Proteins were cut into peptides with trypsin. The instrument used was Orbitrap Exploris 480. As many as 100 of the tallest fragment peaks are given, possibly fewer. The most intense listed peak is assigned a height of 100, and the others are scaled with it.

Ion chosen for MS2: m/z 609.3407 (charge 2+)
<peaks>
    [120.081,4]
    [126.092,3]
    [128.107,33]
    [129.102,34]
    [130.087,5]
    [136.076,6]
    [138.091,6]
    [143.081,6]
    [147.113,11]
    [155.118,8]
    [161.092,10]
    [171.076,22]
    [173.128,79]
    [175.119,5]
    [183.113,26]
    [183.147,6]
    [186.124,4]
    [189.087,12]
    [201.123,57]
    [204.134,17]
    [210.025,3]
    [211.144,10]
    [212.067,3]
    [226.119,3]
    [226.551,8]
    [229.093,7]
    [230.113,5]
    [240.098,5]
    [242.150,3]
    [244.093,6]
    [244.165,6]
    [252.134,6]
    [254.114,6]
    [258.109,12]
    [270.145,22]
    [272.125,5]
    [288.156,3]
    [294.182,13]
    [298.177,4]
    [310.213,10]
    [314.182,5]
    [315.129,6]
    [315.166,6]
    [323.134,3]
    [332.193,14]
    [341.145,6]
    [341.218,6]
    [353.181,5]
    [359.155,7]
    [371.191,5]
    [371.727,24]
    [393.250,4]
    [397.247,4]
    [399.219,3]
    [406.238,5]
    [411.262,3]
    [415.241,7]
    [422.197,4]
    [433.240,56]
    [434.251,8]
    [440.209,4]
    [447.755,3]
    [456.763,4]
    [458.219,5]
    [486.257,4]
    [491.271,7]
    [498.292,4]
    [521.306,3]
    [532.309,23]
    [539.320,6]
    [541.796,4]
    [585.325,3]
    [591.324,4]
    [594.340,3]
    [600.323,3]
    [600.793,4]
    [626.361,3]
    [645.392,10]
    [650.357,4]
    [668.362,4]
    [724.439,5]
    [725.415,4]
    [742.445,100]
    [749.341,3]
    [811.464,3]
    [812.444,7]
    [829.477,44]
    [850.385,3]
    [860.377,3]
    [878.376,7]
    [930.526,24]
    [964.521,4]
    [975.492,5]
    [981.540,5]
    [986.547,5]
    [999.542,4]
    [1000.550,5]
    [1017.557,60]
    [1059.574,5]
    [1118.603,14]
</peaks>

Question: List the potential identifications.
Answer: VTSTSPLVTQGK (firm)

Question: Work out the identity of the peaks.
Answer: y1-18 = 129.102, y1-17 = 130.087, y1 = 147.113, TS-28 internal = 161.092, TS-18 internal = 171.076, a2 = 173.128, b2-18 = 183.113, PL-28 internal = 183.147, y2-18 = 186.124, TS internal = 189.087, b2 = 201.123, y2 = 204.134, PL internal = 211.144, TQ internal = 230.113, b3-18 = 270.145, b3 = 288.156, SPL internal = 298.177, PLV internal = 310.213, y3-18 = 314.182, y3-17 = 315.166, y3 = 332.193, b4-18 = 371.191, y7^2 = 371.727, SPLV internal = 397.247, y8-18^2 = 406.238, PLVT internal = 411.262, y8^2 = 415.241, y4 = 433.240, y9-18^2 = 456.763, y5 = 532.309, PLVTQ internal = 539.320, y6 = 645.392, b7-18 = 668.362, y7-18 = 724.439, y7-17 = 725.415, y7 = 742.445, y8-18 = 811.464, y8-17 = 812.444, y8 = 829.477, y9 = 930.526, y10-18 = 999.542, y10-18+i = 1000.550, y10 = 1017.557, y11 = 1118.603

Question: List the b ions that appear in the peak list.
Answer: b2 and b3.

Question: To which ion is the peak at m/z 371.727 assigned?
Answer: m/z 371.727 is y7^2: the last 7 residues (PLVTQGK), charge 2+.

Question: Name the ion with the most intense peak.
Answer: m/z 742.445 is due to y7, that is, the last 7 residues (PLVTQGK), charge 1+.

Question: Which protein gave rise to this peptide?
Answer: Amino acid/amide ABC transporter substrate-binding protein, HAAT family (Ferpe_1497, H9UDH3), residues 114 to 125.